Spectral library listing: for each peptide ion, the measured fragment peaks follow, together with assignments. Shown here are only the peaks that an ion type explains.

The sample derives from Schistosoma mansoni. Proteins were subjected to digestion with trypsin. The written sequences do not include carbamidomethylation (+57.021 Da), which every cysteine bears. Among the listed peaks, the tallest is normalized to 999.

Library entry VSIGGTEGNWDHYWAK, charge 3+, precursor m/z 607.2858
129.102, 509 y1-18 / 130.086, 373 y1-17 / 136.076, 290 Imm-Y /
147.113, 440 y1 / 159.092, 286 Imm-W / 159.113, 504 a2 /
187.108, 412 b2 / 198.088, 185 internal-GGT-18 / 201.123, 140 y2-17 /
216.098, 184 internal-GGT / 218.150, 466 y2 / 404.229, 495 y3 /
567.292, 343 y4 / 704.353, 518 y5 / 819.379, 501 y6 /
1005.458, 441 y7 / 1176.523, 999 y9 / 1520.651, 468 y13
Conf.: very strong

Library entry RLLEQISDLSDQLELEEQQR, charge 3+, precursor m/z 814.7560
175.119, 299 y1 / 201.123, 109 internal-IS / 203.066, 55 internal-SD /
244.093, 157 internal-DQ / 316.149, 77 internal-ISD / 383.277, 60 b3 /
431.236, 148 y3 / 512.319, 87 b4 / 560.279, 263 y4 /
640.379, 248 b5 / 689.318, 394 y5 / 725.469, 79 a6 /
753.462, 292 b6 / 802.406, 574 y6 / 840.489, 64 b7 /
913.444, 132 y7-18 / 931.448, 807 y7 / 955.520, 999 b8 /
1044.530, 284 y8 / 1068.602, 446 b9 / 1155.640, 55 b10 /
1270.657, 296 b11 / 1374.644, 53 y11 / 1398.719, 239 b12
Conf.: very strong